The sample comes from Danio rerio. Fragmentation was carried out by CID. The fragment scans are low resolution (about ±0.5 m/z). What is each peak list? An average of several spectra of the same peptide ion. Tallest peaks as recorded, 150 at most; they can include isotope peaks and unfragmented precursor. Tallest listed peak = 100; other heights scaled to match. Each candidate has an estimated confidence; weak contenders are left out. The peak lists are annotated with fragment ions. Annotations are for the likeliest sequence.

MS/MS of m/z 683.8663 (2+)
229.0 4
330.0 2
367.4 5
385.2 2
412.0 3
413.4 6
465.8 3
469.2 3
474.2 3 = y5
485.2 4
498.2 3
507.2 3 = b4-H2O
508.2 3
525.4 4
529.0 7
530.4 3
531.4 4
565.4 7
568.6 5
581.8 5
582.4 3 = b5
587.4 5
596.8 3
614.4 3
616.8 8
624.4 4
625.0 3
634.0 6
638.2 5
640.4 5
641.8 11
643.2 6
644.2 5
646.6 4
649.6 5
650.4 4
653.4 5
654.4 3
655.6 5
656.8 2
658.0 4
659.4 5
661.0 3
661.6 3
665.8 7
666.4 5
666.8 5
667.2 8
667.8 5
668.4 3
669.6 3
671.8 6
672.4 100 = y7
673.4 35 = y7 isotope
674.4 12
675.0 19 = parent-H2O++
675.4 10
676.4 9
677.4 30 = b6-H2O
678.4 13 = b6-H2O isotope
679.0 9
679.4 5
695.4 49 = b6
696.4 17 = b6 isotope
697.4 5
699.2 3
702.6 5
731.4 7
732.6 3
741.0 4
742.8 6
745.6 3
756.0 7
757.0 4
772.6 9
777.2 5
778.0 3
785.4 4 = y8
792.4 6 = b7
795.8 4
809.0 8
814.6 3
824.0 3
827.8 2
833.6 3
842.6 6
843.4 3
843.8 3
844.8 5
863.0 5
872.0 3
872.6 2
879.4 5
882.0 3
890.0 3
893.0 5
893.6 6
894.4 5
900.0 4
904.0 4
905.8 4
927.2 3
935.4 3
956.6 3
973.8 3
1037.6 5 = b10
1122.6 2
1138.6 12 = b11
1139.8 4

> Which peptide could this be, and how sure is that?
  YFTLGLPTGSTPL, secure, 99%

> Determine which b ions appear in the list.
b5, b6, b7, b10 and b11.

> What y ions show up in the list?
y5, y7 and y8.

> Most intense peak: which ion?
m/z 672.4 is due to y7, that is, the last 7 residues (PTGSTPL), charge 1+.